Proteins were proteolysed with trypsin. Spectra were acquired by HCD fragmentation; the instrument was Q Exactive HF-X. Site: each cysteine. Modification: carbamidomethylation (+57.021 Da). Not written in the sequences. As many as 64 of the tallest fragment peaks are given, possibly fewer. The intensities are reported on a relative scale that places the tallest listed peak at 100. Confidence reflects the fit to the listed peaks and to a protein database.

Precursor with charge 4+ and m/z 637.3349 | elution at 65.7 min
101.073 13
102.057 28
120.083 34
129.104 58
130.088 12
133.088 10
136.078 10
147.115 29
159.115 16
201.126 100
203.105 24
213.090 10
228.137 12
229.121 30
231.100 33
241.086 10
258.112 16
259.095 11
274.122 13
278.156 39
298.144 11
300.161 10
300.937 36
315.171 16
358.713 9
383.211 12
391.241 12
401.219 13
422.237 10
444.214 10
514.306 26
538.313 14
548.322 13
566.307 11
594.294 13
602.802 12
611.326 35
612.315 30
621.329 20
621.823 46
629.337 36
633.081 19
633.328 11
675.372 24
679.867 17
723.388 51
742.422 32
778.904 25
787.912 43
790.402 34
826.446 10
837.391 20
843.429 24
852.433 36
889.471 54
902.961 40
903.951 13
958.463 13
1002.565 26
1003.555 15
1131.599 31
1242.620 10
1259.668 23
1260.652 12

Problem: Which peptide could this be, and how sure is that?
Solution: {"DLKNGTLTEESVQEIVDHFIMK": 0.99}

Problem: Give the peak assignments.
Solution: y1 at 147.115, y2 at 278.156, y3 at 391.241, y4 at 538.313, y5 at 675.372, y6 at 790.402, y7 at 889.471, y8 at 1002.565, y9 at 1131.599, y9²⁺ at 566.307, y10 at 1259.668, y11²⁺ at 679.867, y12²⁺ at 723.388, y13²⁺ at 787.912, y14²⁺ at 852.433, y15²⁺ at 902.961, b2 at 229.121, b6 at 629.337, b6²⁺ at 315.171, b7 at 742.422, b8²⁺ at 422.237, y1-H2O at 129.104, y1-NH3 at 130.088, y10-NH3 at 1242.620, y10-H2O²⁺ at 621.329, y10-NH3²⁺ at 621.823, y13-H2O²⁺ at 778.904, y14-H2O²⁺ at 843.429, b6-H2O at 611.326, b6-NH3 at 612.315, b8-NH3 at 826.446, a2 at 201.126, prec-NH3⁴⁺ at 633.081, internal TE-CO at 203.105, internal TE-H2O at 213.090, internal VQ at 228.137, internal TE at 231.100, internal EE-H2O at 241.086, internal QE at 258.112, internal EE at 259.095, internal KNGT at 401.219, internal ESVQ at 444.214, imm Q at 101.073, imm E at 102.057, imm F at 120.083, prec-NH3⁴⁺ 13C at 633.328

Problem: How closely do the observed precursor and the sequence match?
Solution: Error +14.5 ppm vs. calculated m/z 637.3256.

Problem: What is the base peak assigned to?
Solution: m/z 201.126 is assigned as a2, that is, the first 2 residues (DL), charge 1+, minus CO.